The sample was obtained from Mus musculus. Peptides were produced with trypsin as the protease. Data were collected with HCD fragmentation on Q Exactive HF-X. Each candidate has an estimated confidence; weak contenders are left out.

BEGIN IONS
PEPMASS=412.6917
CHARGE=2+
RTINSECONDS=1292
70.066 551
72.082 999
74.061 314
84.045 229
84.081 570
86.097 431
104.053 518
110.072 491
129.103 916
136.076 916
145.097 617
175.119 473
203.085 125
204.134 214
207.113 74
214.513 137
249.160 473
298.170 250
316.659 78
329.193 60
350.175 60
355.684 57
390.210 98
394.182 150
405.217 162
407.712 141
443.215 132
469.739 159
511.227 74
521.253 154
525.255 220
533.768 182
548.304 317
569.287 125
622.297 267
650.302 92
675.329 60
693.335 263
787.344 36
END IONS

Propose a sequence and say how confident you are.
MATMNTR (99%)

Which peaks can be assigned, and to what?
imm(T) 74.061
imm(M) 104.053
y1 175.119
b2 203.085
y3 390.210
y4 521.253
y5 622.297
y6-H2O 675.329
y6 693.335

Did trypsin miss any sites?
No.

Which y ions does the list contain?
y1, y3, y4, y5 and y6.

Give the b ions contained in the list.
b2.

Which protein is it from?
Histone lysine acetyltransferase CREBBP (Crebbp, P45481), residues 1870 to 1876; number of other genes with the same peptide: 1.